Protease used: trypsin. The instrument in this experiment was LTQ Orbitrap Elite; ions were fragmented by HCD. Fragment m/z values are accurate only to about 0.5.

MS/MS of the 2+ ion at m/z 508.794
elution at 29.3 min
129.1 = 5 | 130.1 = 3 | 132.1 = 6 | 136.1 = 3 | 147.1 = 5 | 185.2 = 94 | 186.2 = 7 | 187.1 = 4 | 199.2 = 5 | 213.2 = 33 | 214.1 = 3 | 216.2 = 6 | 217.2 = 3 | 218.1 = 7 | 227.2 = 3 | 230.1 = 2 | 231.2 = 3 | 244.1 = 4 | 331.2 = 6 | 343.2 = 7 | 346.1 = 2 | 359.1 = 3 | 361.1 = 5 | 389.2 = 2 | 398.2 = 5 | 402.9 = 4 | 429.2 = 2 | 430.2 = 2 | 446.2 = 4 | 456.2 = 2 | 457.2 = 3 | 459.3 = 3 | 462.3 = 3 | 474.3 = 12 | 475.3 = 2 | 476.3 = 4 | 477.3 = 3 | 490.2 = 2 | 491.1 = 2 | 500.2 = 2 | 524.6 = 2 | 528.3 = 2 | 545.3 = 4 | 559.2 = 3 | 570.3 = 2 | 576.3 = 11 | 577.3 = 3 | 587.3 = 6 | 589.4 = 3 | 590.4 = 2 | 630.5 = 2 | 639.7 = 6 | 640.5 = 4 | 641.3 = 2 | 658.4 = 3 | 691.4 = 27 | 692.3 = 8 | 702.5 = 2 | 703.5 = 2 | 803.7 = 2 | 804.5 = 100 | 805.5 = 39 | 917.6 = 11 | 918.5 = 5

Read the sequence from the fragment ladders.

At charge 2+, a precursor m/z of 508.794 gives a neutral mass of 1015.573 Da.

y-ion series, C-terminus onward, starting at 19.018 (water plus a proton):
y1 147.1: +128.1 = K/Q
y2 218.1: +71.0 = A
y3 331.2: +113.1 = L/I
y4 462.3: +131.1 = M
y5 576.3: +114.0 = N
y6 691.4: +115.1 = D
y7 804.5: +113.1 = L/I
y8 917.6: +113.1 = L/I
From the final y ion to the full peptide (MH+): 99.0 = V

The peptide matched here is VIIDNMIAK; its mass is calculated as 1015.574 Da. The steps do not tell L from I or K from Q, so the letters chosen there are not shown by the ladders.

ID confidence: high, 99%
Peak labels: y7 at 804.5; a2 at 185.2; y7 M+1 at 805.5; b2 at 213.2; y6 at 691.4; y8 at 917.6; y5 at 576.3; y6 M+1 at 692.3; y2 at 218.1; y3 at 331.2; y8 M+1 at 918.5; y1-H2O at 129.1; y1 at 147.1; y5 M+1 at 577.3; y4 at 462.3; a6 at 658.4; y8²⁺ at 459.3